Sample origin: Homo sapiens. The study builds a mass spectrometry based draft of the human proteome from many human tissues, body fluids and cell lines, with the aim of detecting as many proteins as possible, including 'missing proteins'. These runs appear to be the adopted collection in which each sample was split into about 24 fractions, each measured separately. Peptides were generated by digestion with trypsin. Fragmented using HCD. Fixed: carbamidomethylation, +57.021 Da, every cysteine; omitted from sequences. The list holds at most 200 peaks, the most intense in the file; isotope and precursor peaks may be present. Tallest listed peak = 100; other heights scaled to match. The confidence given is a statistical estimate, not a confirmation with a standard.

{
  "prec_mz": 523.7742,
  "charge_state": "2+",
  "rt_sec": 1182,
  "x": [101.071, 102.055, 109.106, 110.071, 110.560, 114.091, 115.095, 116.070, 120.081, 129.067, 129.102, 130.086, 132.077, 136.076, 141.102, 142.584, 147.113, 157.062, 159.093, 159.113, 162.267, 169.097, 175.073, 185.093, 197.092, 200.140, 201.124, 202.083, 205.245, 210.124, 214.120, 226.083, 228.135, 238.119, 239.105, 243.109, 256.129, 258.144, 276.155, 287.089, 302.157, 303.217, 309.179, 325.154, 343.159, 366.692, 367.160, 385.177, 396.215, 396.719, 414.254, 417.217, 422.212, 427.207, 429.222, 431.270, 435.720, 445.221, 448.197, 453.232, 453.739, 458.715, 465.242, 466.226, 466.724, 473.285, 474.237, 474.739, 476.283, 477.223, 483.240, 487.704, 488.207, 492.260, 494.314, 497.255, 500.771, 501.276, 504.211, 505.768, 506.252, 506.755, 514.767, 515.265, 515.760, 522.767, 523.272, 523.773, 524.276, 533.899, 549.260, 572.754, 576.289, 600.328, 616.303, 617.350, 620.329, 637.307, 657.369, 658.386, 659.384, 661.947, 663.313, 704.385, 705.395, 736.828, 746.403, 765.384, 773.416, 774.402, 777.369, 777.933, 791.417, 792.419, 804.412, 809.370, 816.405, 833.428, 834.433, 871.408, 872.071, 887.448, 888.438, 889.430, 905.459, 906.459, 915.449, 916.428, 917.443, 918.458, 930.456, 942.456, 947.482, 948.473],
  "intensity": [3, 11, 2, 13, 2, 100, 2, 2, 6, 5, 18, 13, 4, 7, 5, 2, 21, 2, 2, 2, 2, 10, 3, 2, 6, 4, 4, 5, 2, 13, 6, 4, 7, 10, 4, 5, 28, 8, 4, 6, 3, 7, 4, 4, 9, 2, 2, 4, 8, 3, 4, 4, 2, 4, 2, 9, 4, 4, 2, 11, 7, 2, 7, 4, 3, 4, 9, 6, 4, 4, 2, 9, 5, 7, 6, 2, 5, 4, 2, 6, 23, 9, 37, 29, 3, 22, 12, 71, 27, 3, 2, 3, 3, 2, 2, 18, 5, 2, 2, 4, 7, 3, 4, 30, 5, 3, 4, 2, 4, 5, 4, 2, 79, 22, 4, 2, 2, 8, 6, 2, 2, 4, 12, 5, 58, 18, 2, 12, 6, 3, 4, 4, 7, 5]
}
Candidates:
* [Acetyl]-VNSSWQRK: very high
Modifications: acetylation on the N-terminus; Monoisotopic mass: 1045.5305 Da; Source protein: Pyridoxal phosphate homeostasis protein (PLPBP, O94903); Position in protein: 126-133; Neutral mass: 1045.534 Da; Stretches of unproven order: none
Fragment annotation: 114.091 (a1), 791.417 (y6), 523.773 (parent++), 905.459 (y7), 514.767 (parent-H2O++), 704.385 (y5), 515.265 (parent-H2O++ isotope), 256.129 (b2), 524.276 (parent++ isotope), 792.419 (y6 isotope), 147.113 (y1), 906.459 (y7 isotope), 617.350 (y4), 129.102 (y1-H2O), 130.086 (y1-NH3), 888.438 (y7-NH3), 453.232 (y7++), 238.119 (b2-H2O), 431.270 (y3), 343.159 (b3), 396.215 (y6++), 228.135 (a2), 303.217 (y2), 202.083 (int(NS)), 887.448 (y7-H2O), 309.179 (y4++), 325.154 (b3-H2O), 239.105 (b2-NH3), 175.073 (int(SS)), 396.719 (y6++ isotope), 101.071 (immonium Q), 115.095 (a1 isotope), 159.093 (immonium W), 600.328 (y4-NH3), 157.062 (int(SS-H2O))